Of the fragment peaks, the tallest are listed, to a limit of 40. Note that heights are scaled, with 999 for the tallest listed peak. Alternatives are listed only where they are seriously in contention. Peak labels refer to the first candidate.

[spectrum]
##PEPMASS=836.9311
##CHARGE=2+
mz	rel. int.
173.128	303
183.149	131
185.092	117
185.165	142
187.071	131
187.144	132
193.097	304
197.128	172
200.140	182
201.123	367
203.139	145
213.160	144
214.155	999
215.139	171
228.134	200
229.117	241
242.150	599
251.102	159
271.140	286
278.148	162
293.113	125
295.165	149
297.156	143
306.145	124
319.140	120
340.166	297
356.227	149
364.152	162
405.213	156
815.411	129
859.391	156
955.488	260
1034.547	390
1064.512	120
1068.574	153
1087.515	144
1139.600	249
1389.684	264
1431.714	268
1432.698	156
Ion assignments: 955.488 y8; 1068.574 y9 +L; 1139.600 y10 +A; 1431.714 y12 +YE; 242.150 b2 +(+57.02)-AL; 405.213 b3 +Y; 214.155 a2; 306.145 SAF internal; 364.152 YEA internal
Interpretation: (+57.02)-ALYEALDLQSAFFK
Est. probability: 35%
Could also be: something unlisted (65%)
Precursor neutral mass: 1671.848 Da

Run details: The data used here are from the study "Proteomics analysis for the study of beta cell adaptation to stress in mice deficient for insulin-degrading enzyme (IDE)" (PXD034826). The origin of the sample is Mus musculus. Experimental condition: strain: NOD; material: pancreatic islets. The digest was prepared with trypsin. The instrument in this experiment was timsTOF. Processing: isotope clusters collapsed and converted to charge 1; other peaks left as measured.